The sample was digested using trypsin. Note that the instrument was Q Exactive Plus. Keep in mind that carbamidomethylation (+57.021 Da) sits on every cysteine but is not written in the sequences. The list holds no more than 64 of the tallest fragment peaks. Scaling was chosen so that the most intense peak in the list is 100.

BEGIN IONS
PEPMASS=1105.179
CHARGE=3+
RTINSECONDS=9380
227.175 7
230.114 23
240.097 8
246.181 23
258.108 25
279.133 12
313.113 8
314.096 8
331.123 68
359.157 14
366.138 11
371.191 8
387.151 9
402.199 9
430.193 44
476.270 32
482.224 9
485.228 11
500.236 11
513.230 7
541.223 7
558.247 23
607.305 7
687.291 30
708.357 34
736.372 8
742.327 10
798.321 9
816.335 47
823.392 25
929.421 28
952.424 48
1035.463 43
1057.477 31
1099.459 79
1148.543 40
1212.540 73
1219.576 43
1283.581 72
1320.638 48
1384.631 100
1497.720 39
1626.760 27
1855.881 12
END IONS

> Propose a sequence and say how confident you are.
SDQVQEELQSSQVTQELTALM(+15.99)EDTMTEVK
Confidence: near certain

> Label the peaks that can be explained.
{"int(TQ)": 230.114, "int(QE-H2O)": 240.097, "y2": 246.181, "int(QE)": 258.108, "b3-H2O": 313.113, "b3-NH3": 314.096, "b3": 331.123, "int(TQE)": 359.157, "int(ELQ)": 371.191, "int(QEE)": 387.151, "a4": 402.199, "b4": 430.193, "y4": 476.270, "int(QEEL)": 500.236, "b5-NH3": 541.223, "b5": 558.247, "y5": 607.305, "b6": 687.291, "y6": 708.357, "b7-H2O": 798.321, "b7": 816.335, "y7": 823.392, "b8": 929.421, "y8": 952.424, "y9-CH4SO": 1035.463, "b9": 1057.477, "y9": 1099.459, "y10-CH4SO": 1148.543, "y10": 1212.540, "y11-CH4SO": 1219.576, "y11": 1283.581, "y12-CH4SO": 1320.638, "y12": 1384.631, "y13": 1497.720, "y14": 1626.760, "y16": 1855.881}

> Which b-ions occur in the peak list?
b3, b4, b5, b6, b7, b8 and b9.

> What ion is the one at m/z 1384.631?
The peak at m/z 1384.631 is the ion y12, which here means the last 12 residues (TALMEDTMTEVK), charge 1+.

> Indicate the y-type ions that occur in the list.
y2, y4, y5, y6, y7, y8, y9, y10, y11, y12, y13, y14 and y16.